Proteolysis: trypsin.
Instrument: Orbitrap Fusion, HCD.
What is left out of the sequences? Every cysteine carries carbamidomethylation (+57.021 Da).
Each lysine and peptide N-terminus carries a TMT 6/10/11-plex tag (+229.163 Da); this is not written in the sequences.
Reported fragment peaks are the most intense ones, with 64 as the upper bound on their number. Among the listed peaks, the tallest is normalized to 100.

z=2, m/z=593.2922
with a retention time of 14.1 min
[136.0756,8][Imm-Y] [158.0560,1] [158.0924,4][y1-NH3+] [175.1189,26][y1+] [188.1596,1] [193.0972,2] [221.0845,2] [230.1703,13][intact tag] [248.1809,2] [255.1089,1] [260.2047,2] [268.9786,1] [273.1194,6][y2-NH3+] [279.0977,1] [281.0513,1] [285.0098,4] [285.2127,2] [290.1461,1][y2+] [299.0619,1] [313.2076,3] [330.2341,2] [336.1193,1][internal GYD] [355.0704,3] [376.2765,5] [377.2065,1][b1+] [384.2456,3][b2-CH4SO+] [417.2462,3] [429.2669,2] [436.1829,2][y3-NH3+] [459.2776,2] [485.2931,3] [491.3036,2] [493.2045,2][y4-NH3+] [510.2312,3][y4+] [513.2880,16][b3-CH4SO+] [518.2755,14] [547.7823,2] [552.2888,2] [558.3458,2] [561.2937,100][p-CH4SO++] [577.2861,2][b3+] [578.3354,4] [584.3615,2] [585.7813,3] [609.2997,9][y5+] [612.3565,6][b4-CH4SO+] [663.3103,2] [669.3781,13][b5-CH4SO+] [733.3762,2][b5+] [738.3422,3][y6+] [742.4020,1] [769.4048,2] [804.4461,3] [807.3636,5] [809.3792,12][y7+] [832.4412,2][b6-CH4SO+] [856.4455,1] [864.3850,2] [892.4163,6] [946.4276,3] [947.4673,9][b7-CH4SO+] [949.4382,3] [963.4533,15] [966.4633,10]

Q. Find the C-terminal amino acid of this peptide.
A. That is arginine (R).

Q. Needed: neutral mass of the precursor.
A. 1184.570 Da = 2 × (m/z − 1.00728).

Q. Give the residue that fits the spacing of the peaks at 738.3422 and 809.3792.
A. The gap comes to 71.0370. The residue that fits is alanine (A), residue mass 71.0371.

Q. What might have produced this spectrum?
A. M[Oxidation]AEVGYDR
Posterior probability: 99%

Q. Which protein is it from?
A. cGMP-dependent 3',5'-cyclic phosphodiesterase (Pde2a, Q01062), residues 771 to 778.

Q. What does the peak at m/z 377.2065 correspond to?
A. Ion b1+ is the peak at m/z 377.2065: the first residue (M), charge 1+.

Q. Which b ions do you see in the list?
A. b1, b3 and b5.